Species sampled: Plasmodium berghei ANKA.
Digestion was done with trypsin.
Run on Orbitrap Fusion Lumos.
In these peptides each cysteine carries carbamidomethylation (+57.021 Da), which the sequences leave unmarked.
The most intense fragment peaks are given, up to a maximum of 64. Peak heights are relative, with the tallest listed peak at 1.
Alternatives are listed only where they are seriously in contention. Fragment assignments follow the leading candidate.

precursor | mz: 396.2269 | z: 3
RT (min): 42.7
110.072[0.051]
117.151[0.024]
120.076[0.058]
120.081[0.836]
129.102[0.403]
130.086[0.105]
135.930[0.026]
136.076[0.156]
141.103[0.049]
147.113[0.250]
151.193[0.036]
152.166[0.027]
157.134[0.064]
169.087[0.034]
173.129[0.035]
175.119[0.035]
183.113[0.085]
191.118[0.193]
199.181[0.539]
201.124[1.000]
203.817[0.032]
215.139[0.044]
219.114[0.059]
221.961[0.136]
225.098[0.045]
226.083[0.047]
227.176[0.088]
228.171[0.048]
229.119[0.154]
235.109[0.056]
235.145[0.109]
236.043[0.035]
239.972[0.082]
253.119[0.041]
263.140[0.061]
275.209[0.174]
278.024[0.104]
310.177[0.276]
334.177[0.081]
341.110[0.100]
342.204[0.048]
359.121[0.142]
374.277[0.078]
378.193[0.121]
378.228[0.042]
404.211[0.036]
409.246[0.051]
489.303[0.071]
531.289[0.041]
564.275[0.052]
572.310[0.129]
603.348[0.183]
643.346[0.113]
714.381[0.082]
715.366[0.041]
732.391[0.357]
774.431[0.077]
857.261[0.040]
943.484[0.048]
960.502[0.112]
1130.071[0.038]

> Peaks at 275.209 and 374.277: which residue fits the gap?
They sit 99.068 apart, and that matches valine (V) (residue mass 99.068).

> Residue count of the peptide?
Residues: 10.

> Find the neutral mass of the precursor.
1185.659 Da, which is the difference m/z − 1.00728 multiplied by 3.

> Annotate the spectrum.
129.102: y(1)-H2O+, 130.086: y(1)-NH3+, 147.113: y(1)+, 199.181: a(2)+, 227.176: b(2)+, 275.209: y(2)+, 341.110: internal-END-H2O, 342.204: b(3)+, 359.121: internal-END, 374.277: y(3)+, 489.303: y(4)+, 603.348: y(5)+, 714.381: y(6)-H2O+, 715.366: y(6)-NH3+, 732.391: y(6)+, 943.484: y(8)-NH3+, 960.502: y(8)+

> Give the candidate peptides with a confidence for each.
LIDIENDVKK
Confidence: confident, 99%

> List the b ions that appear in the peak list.
b2 and b3.